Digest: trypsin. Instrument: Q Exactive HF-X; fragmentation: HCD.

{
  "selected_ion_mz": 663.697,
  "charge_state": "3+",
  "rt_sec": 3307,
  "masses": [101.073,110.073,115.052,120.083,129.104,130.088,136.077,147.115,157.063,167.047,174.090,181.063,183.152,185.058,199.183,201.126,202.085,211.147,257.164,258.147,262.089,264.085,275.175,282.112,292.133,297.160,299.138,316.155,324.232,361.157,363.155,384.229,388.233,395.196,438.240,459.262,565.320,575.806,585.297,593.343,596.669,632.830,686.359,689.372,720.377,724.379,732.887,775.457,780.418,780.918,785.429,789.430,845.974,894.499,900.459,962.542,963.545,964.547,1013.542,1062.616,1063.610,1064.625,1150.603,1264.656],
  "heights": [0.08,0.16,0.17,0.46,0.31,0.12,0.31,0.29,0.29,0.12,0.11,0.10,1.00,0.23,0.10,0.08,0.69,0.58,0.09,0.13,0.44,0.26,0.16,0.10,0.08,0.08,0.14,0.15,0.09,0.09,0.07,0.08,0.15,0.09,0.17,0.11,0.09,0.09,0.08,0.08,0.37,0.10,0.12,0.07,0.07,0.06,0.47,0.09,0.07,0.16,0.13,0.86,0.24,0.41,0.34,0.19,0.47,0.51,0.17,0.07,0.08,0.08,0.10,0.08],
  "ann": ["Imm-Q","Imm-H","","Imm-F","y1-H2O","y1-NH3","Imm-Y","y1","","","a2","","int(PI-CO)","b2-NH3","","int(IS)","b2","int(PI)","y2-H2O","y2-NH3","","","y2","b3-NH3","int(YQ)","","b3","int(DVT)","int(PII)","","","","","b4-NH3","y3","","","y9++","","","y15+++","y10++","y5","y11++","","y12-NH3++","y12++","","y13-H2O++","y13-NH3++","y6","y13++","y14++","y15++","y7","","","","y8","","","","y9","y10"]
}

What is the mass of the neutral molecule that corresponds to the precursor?
The neutral mass is 1988.069 Da, from (m/z − 1.00728) × 3.

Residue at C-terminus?
Lysine [K].

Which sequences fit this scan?
SNPIISLNHIDVTFYQK
Conf.: 99%